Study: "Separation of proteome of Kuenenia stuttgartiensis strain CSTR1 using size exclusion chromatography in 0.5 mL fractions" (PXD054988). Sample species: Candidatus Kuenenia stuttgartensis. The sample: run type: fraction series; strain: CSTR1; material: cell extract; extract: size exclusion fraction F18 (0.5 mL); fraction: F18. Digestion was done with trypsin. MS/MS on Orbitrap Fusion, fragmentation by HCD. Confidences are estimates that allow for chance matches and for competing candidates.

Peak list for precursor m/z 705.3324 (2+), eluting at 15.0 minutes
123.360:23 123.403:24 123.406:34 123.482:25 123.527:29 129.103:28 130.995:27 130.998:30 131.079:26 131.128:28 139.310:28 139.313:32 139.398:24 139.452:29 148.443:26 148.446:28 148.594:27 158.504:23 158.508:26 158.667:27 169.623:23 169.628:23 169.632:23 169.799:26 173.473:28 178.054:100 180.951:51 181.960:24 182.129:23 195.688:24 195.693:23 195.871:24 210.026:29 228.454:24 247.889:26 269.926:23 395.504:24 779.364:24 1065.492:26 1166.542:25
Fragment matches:
- 779.364: y7
- 1065.492: y10
- 1166.542: y11
- 129.103: y1-18
Top candidate: DKTNTAGSMDEIK [fairly confident]
Bonds covered: 3 of 12; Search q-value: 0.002; Measured neutral mass: 1408.650 Da; Residues the ladder does not order: D1-K2, N4-A6, G7-K13